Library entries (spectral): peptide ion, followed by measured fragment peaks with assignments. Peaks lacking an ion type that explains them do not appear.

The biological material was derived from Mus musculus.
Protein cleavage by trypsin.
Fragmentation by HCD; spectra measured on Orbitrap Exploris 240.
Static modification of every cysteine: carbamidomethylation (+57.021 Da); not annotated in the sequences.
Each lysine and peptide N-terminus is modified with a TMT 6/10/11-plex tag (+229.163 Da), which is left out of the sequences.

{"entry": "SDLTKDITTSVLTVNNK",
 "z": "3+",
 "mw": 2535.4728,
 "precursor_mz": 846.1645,
 "msms": [[230.170, 100, "tag ion"], [376.275, 40, "y1"], [432.229, 22, "b2"], [490.318, 21, "y2"], [559.826, 75, "b6(2+)"], [604.361, 45, "y3"], [616.368, 20, "b7(2+)"], [666.891, 19, "b8(2+)"], [703.428, 30, "y4"], [717.415, 15, "b9(2+)"], [751.926, 29, "b10-H2O(2+)"], [760.931, 46, "b10(2+)"], [801.460, 25, "b11-H2O(2+)"], [804.477, 43, "y5"], [810.467, 29, "b11(2+)"], [840.492, 15, "precursor-NH3(3+)"], [867.007, 19, "b12(2+)"], [867.509, 22, "b12(2+) M+1"], [908.526, 15, "b13-H2O(2+)"], [909.028, 20, "b13-H2O(2+) M+1"], [917.566, 31, "y6"]]}
Probability: 0.99